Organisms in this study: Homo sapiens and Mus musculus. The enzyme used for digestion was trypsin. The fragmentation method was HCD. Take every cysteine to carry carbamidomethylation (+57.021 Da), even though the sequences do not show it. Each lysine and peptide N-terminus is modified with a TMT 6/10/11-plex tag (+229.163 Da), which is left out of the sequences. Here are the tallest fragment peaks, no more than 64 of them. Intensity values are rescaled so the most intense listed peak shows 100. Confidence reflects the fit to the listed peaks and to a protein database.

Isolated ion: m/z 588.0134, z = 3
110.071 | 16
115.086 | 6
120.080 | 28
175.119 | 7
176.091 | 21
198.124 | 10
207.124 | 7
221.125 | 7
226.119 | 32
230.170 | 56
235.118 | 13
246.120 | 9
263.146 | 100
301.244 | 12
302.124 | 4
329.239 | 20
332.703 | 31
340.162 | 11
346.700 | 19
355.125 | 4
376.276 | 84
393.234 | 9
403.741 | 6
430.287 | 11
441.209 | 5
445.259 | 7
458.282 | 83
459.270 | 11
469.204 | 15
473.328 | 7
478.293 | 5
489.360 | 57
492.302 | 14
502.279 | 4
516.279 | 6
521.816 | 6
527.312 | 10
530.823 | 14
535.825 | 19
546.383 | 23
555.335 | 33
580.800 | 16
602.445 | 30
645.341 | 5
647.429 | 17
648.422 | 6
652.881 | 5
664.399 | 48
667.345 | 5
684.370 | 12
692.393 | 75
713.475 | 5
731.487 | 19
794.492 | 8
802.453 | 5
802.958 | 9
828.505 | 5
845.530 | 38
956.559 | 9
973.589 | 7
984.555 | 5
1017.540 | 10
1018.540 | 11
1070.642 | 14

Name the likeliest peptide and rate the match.
VEPHPQNELLK
Certainty: near certain
Runners-up: none in contention

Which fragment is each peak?
376.276 y1 | 489.360 y2 | 602.445 y3 | 731.487 y4 | 845.530 y5 | 973.589 y6 | 1070.642 y7 | 535.825 y7++ | 652.881 y9++ | 329.239 b1 | 458.282 b2 | 555.335 b3 | 692.393 b4 | 346.700 b4++ | 516.279 b7++ | 580.800 b8++ | 713.475 y4-H2O | 828.505 y5-NH3 | 956.559 y6-NH3 | 478.293 y6-H2O++ | 527.312 y7-NH3++ | 301.244 a1 | 430.287 a2 | 664.399 a4 | 198.124 internal PQ-CO | 207.124 internal PH-CO | 226.119 internal PQ | 235.118 internal PH | 340.162 internal PQN | 469.204 internal PQNE | 110.071 immonium H | 230.170 cleaved tag

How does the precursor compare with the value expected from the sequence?
The calculated m/z is 588.0136, so the error is -0.4 ppm.

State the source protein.
CDK5 regulatory subunit-associated protein 2 (Cdk5rap2, Q8K389, Mus musculus), residues 1329 to 1339.